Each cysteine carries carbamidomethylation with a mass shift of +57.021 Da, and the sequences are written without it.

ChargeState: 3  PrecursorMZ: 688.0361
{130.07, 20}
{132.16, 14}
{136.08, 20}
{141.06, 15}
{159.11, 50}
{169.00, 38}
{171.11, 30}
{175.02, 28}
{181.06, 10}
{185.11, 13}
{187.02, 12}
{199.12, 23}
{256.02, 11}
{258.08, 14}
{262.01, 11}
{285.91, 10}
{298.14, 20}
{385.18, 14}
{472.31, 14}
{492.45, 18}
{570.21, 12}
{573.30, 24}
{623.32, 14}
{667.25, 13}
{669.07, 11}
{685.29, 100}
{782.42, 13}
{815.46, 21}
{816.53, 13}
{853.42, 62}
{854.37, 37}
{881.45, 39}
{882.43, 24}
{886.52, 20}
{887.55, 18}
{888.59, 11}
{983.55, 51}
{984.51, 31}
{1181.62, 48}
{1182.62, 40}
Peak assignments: [(175.02, "y1 +R"), (385.18, "y3 +PI"), (472.31, "y4 +S"), (573.30, "y5 +T"), (815.46, "y7 +EL"), (886.52, "y8 +A"), (983.55, "y9 +P"), (492.45, "y9 2+"), (1181.62, "y11 +PT"), (570.21, "b5"), (285.91, "b5 2+"), (685.29, "b6 +D"), (782.42, "b7 +P"), (881.45, "b8 +V"), (667.25, "b6-H2O"), (853.42, "a8"), (816.53, "y7 13C"), (882.43, "b8 13C"), (984.51, "y9 13C"), (1182.62, "y11 13C")]
Likeliest peptide: RVGEQDPVPTPAELTSPIR
Estimated confidence: near certain
Runners-up: nothing close
Mods: none | Formula: C89H148N26O30 | Error: +0.5 ppm | Bond coverage: 11 of 18 | Observed mass: 2061.086 Da | Stretches of unproven order: R1-Q5, P9-T10, E13-L14, P17-I18

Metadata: The sample was prepared from Rattus norvegicus. Experimental condition: material: cortical neuron lysate; time: 7 days in vitro; extract: GST-14-3-3 epsilon pull-down. Protein cleavage by trypsin. Instrument | Orbitrap Fusion. Fragment m/z values are accurate only to about 0.5.